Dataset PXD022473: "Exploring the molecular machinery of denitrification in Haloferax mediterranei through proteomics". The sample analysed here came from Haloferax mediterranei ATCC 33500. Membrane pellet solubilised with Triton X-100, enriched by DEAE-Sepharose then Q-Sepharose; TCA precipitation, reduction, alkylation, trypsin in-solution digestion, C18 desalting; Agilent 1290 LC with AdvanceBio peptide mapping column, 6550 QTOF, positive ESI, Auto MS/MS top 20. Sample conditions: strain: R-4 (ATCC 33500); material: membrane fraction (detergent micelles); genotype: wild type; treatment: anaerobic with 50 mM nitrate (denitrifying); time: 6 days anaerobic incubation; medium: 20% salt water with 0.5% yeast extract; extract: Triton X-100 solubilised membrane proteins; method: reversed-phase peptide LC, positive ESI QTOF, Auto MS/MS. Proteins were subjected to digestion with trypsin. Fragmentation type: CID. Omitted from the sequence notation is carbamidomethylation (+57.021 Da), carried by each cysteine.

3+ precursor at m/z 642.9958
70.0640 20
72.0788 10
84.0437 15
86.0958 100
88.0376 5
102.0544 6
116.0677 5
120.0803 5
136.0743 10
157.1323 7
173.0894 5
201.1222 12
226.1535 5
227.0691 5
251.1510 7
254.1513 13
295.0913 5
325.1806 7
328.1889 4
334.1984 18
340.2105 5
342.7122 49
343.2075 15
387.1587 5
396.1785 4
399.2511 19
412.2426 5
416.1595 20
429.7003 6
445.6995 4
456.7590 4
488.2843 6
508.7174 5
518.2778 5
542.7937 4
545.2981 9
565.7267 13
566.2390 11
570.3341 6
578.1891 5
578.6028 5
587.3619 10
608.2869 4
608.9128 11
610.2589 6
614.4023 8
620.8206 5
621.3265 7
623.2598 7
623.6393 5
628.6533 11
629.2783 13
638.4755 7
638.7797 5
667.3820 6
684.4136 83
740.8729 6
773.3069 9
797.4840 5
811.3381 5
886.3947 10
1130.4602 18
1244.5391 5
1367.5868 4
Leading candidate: YDHIEDLEDIPK[Carbamyl]QLR (prob. 90%)
Modified residues: carbamylation on K12 | Theoretical neutral mass: 1925.9483 Da | Matched intensity: 61% | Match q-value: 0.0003 | Protein: Inorganic pyrophosphatase (ppa, I3R2F0) | Residues: 117-131 | Protein's organism: Haloferax mediterranei | Precursor neutral mass: 1925.966 Da | Residues whose order the peaks leave open: Y1-H3, I4-D6, K12-R15
Ion assignments:
mz,ion
70.0640,Imm-P
84.0437,Imm-E-H2O
86.0958,Imm-L/I
88.0376,Imm-D
102.0544,Imm-E
136.0743,Imm-Y
251.1510,HI internal
334.1984,y5-NH3^2+
342.7122,y5^2+
387.1587,b6^2+
399.2511,y6^2+
416.1595,b3
456.7590,y7^2+
565.7267,b9^2+
570.3341,y4-NH3
587.3619,y4
667.3820,y5-NH3
684.4136,y5
773.3069,b6
797.4840,y6
886.3947,b7
1130.4602,b9